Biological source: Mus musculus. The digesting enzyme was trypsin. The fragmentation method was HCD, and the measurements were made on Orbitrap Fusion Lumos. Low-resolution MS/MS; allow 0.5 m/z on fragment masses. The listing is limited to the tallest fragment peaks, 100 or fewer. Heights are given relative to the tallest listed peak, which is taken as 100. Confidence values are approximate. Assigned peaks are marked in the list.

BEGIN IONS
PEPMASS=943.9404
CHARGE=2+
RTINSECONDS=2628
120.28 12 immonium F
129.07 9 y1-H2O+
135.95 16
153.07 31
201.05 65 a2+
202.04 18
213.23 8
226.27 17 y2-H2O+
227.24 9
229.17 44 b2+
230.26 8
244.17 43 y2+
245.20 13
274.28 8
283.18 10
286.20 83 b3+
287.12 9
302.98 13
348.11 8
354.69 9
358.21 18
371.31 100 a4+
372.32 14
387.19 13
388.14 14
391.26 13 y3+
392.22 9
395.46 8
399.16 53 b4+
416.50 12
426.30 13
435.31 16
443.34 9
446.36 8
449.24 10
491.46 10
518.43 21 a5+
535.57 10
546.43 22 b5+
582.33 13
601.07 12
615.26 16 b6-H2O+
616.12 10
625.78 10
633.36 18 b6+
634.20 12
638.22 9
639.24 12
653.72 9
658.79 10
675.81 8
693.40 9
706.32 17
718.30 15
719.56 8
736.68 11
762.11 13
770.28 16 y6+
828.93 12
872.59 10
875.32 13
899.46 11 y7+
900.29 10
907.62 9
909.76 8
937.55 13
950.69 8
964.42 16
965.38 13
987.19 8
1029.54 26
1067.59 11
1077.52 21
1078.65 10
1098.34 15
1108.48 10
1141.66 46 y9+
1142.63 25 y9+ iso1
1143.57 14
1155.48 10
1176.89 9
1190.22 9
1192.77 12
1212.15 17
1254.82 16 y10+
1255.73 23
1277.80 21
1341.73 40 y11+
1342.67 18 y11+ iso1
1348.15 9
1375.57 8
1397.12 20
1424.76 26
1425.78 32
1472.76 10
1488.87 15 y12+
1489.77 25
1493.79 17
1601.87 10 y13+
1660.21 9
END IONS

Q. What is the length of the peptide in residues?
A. It contains 16 residues.

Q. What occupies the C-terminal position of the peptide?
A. K, lysine.

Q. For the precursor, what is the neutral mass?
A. Neutral mass = 2 × (m/z − 1.00728) = 1885.866 Da.

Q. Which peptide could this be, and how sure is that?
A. PMGIFSILEEECM[Oxidation]FPK (prob. 99%)

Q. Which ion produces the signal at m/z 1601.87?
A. Assignment for m/z 1601.87: y13+, i.e. the last 13 residues (IFSILEEECMFPK), charge 1+.

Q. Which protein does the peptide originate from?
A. Myosin-2 (Myh2, G3UW82), residues 530 to 545 (shared; other genes: 4).

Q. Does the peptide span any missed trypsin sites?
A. No missed cleavages.

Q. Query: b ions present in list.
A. b2, b3, b4, b5 and b6.